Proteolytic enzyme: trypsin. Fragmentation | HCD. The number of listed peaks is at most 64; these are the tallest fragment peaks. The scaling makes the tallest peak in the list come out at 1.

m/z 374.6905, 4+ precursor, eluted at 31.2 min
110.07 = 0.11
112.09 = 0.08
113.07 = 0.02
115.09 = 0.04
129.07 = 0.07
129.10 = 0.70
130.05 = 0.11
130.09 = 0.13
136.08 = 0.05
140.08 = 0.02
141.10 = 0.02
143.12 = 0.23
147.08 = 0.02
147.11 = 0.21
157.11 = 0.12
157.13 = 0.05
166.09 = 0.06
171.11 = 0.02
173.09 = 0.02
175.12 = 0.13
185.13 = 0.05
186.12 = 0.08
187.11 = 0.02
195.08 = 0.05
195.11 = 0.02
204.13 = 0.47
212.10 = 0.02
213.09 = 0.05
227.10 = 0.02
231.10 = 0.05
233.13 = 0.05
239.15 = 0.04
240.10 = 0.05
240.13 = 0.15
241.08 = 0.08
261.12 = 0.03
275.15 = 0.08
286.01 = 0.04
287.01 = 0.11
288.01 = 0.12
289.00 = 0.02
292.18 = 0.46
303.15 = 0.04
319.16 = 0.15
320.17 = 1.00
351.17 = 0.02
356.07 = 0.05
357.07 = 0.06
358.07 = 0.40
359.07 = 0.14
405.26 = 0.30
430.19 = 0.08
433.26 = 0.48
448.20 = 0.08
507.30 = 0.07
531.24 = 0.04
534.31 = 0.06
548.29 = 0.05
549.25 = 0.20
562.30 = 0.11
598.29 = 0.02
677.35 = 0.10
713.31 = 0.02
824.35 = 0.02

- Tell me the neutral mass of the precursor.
  It comes to 1494.733 Da, via (m/z − 1.00728) × 4.

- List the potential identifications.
  RYLEEQKTEN(+0.98)GK (0.99)

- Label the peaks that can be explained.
  b2 at 320.17; y1-H2O at 129.10; b3 at 433.26; y2 at 204.13; a2 at 292.18; a3 at 405.26; y1 at 147.11; y5 at 549.25; y3 at 319.16; y1-NH3 at 130.09; b4 at 562.30; y6 at 677.35; y4-H2O at 430.19; y4 at 448.20; immonium R-NH3 at 112.09; y2-H2O at 186.12; a4 at 534.31; internal TE at 231.10; internal TE-H2O at 213.09; immonium Y at 136.08; y5-H2O at 531.24; b2-NH3 at 303.15; y2-NH3 at 187.11

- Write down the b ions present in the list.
  b2, b3 and b4.